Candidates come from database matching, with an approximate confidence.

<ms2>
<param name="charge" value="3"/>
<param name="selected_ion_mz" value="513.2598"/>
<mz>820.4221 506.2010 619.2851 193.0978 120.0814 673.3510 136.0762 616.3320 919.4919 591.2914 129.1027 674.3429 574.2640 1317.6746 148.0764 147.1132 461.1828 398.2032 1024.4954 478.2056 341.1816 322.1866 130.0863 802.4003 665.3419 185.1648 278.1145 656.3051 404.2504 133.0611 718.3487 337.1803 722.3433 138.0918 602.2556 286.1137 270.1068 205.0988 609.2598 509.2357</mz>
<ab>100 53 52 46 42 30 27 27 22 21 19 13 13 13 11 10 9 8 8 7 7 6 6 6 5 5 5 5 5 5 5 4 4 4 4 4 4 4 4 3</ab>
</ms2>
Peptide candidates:
- (cam)-YGNNIVFGPDKEK, 0.90
Elemental formula: C69H104N18O22; Bonds covered: 9 of 12; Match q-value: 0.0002; Protein's organism: Flavobacterium johnsoniae; Order not fixed by the main ion series: P9-D10, K11-E12
Peak labels: 820.4221: y_7, 506.2010: b_4, 619.2851: b_5, 193.0978: a_1, 120.0814: imm(F), 673.3510: y_6, 136.0762: imm(Y), 616.3320: y_5, 919.4919: y_8, 591.2914: a_5, 129.1027: y_1-H2O, 1317.6746: y_12, 147.1132: y_1, 398.2032: internal GPDK, 478.2056: a_4, 341.1816: internal PDK, 130.0863: y_1-NH3, 278.1145: b_2, 404.2504: y_3, 718.3487: b_6, 337.1803: y_6^2+, 602.2556: b_5-NH3, 286.1137: internal GNN, 270.1068: internal GPD, 205.0988: internal FG

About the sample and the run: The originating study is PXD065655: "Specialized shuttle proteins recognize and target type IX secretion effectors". The specimen is from Flavobacterium johnsoniae. The proteins had been digested by trypsin. MS used: Q Exactive Plus. Multiply charged fragments may be listed at their singly charged m/z, since the data were charge-deconvoluted.